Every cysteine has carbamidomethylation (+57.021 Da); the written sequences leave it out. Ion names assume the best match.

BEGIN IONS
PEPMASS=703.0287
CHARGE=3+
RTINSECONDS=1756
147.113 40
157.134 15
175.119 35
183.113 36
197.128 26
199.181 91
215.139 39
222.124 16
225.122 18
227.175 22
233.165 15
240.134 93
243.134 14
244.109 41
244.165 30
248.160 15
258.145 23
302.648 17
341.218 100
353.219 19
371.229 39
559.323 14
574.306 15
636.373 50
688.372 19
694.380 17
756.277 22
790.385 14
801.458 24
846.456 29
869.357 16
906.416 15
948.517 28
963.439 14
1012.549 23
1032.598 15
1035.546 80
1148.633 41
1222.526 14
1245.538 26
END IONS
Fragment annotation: y1 +K at 147.113; y2 +P at 244.165; y3 +P at 341.218; y6 +PPT at 636.373; y10 at 1012.549; b2 +II at 227.175; a2 at 199.181; int. AAP at 240.134
Assignment: IITDDATDHIYAAAPPTPPK
Match probability: 0.90
Not ruled out: n/a
Molecular formula: C95H147N23O31 | Theoretical neutral mass: 2106.0633 Da | Matched intensity: 37% | Taxon: Echinococcus multilocularis | Residues whose order the peaks leave open: T3-I10, Y11-A14, P15-T17

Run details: The biological source of the sample is Echinococcus multilocularis. The sample: material: metacestode vesicle tissue; method: nanoLC C18, Q Exactive, data-dependent label-free. Proteolytic enzyme: trypsin. Fragmentation | HCD.